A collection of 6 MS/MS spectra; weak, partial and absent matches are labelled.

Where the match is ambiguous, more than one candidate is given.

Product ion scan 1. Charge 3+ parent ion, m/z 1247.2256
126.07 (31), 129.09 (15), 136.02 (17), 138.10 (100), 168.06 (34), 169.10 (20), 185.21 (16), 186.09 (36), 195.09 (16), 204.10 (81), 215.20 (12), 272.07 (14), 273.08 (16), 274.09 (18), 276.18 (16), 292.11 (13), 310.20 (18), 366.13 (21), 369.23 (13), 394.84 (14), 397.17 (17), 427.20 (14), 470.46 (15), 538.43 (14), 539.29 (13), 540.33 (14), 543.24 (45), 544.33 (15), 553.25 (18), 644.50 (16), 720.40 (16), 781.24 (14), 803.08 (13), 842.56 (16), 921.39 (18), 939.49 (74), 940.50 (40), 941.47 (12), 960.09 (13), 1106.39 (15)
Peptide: no confident match
Neutral mass: 3738.655 Da

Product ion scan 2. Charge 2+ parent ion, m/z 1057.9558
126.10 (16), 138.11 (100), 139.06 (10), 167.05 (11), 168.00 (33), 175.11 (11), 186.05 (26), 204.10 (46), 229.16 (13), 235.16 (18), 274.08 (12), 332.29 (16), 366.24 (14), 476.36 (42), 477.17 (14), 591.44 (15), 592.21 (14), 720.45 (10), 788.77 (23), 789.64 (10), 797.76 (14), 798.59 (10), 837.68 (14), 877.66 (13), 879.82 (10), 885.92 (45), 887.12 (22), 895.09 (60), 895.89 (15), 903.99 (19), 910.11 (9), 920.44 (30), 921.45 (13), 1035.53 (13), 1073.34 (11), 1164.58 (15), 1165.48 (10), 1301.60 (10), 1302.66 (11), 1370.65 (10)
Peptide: VEPPHSS[+79.9663]HEDLTDDLSTR (weak, 55%) or VEPPHS[+79.9663]SHEDLTDDLSTR (weak, 40%)
Same sequence; the site is what is uncertain.
Neutral mass: 2113.897 Da
Peak labels for the first candidate: y1 175.11, b2 229.16, y4 476.36, y4+i 477.17, y5 591.44, y16-H3PO4^2 895.09, y8 920.44, y8+i 921.45, y9 1035.53, y10 1164.58, y10+i 1165.48, y11 1301.60, y12-H3PO4 1370.65

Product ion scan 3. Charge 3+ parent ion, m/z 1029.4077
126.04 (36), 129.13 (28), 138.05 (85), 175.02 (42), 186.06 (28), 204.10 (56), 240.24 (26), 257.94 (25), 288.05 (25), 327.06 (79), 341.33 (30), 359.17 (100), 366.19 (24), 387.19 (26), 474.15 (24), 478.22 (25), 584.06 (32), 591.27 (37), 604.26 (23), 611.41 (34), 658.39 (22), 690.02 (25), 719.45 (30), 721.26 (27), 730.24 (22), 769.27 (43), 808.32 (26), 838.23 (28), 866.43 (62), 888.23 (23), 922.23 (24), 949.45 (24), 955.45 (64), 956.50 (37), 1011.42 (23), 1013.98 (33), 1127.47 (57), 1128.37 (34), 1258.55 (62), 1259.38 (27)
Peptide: unidentified
Neutral mass: 3085.201 Da

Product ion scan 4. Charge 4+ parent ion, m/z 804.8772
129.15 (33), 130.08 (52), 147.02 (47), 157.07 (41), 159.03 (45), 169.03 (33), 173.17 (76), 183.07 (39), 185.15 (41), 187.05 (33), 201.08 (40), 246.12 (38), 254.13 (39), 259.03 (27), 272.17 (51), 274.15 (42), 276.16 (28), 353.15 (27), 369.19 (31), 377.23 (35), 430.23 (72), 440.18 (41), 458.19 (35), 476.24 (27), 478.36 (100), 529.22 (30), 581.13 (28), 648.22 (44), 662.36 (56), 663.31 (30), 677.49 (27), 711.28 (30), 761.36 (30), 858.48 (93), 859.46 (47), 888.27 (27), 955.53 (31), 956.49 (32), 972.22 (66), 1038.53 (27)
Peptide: unknown
Neutral mass: 3215.480 Da

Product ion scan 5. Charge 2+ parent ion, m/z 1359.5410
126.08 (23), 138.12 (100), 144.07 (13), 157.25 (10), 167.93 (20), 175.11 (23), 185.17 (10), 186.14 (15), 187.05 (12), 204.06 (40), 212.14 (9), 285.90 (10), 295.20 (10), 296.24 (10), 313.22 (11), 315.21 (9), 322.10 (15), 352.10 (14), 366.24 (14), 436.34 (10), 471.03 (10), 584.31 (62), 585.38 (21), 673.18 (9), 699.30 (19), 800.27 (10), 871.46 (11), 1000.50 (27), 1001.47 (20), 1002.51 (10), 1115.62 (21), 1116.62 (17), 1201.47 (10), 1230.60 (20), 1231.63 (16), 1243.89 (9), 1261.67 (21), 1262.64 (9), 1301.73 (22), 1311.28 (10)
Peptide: no confident match
Neutral mass: 2717.067 Da

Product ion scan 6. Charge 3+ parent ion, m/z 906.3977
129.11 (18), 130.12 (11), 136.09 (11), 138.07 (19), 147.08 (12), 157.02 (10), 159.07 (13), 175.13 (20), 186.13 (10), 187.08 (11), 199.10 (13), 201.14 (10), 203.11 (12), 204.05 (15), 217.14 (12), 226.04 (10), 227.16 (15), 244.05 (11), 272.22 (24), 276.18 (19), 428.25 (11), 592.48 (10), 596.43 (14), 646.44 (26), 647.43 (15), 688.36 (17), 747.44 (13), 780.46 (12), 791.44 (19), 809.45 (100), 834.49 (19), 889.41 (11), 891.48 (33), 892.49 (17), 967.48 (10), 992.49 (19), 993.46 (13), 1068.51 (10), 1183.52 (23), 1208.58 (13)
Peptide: unidentified
Neutral mass: 2716.171 Da

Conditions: Source organism: Mus musculus. The peptides were measured on Orbitrap Fusion Lumos. Fragment masses are of low resolution, good to about 0.5 m/z.